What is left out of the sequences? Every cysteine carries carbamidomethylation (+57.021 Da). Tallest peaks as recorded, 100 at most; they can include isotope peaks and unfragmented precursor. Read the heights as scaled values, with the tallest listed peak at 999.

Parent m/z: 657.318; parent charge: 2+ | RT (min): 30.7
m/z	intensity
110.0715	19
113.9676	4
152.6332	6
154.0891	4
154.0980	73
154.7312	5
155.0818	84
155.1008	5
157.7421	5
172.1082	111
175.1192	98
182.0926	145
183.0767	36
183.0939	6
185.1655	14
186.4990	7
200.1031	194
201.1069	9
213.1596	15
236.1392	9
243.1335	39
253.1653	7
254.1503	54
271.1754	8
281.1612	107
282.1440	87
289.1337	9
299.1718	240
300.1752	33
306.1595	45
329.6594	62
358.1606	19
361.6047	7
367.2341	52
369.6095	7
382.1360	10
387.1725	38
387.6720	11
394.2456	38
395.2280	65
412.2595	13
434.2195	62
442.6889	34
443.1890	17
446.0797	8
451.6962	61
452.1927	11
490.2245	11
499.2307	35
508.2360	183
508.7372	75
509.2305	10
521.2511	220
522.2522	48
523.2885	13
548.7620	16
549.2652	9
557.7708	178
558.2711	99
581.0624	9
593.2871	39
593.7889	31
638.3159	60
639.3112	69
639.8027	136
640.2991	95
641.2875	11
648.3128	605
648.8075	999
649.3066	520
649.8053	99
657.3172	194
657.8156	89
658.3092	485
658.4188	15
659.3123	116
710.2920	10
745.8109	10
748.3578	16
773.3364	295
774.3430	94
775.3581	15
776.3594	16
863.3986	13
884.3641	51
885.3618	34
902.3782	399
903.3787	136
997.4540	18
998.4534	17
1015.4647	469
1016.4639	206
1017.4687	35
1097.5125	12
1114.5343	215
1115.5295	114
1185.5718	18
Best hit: QAVLEDHSQMR, probability 99%
Modified residues: none; Elemental formula: C53H88N18O19S; Calculated mass: 1312.6194 Da; Source protein: Telomerase-binding protein EST1A (SMG6, Q86US8); Taxon: Homo sapiens; Precursor neutral mass: 1312.621 Da
Peak labels:
ion	m/z
parent-NH3^2	648.8075
parent-H2O^2	648.3128
parent-NH3^2 isotope	649.3066
y_8	1015.4647
y_7	902.3782
y_6	773.3364
b_3	299.1718
y_4	521.2511
y_9	1114.5343
y_8 isotope	1016.4639
b_2	200.1031
parent^2	657.3172
y_8^2	508.2360
y_9^2	557.7708
b_2-H2O	182.0926
y_7 isotope	903.3787
y_9 isotope	1115.5295
a_2	172.1082
b_3-H2O	281.1612
parent-NH3^2 2nd isotope	649.8053
y_9^2 isotope	558.2711
y_1	175.1192
y_6 isotope	774.3430
parent^2 isotope	657.8156
b_3-NH3	282.1440
y_8^2 isotope	508.7372
b_4-NH3	395.2280
y_3	434.2195
y_5^2	329.6594
y_7^2	451.6962
b_6-H2O	638.3159
y_7-H2O	884.3641
y_4 isotope	522.2522
y_2	306.1595
internal LE	243.1335
y_10^2	593.2871
b_4-H2O	394.2456
y_6^2	387.1725
b_2-NH3	183.0767
y_8-H2O^2	499.2307
y_8 2nd isotope	1017.4687
y_7-H2O^2	442.6889
y_7-H2O isotope	885.3618
b_3 isotope	300.1752
y_10^2 isotope	593.7889
internal LED	358.1606
immonium H	110.0715
y_8-H2O	997.4540
y_10	1185.5718
y_7-H2O^2 isotope	443.1890
y_8-H2O isotope	998.4534
b_7-NH3	776.3594
y_9-H2O^2	548.7620
internal VL	213.1596
internal VL-CO	185.1655
b_5-H2O	523.2885
b_4	412.2595
b_8-NH3	863.3986
y_9-NH3	1097.5125
y_6^2 isotope	387.6720
y_5-NH3	641.2875
internal EDH	382.1360
y_9-H2O^2 isotope	549.2652
y_2-NH3	289.1337
b_2 isotope	201.1069
a_3	271.1754
b_2-H2O isotope	183.0939

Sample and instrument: organism=Homo sapiens. Ions fragmented via HCD.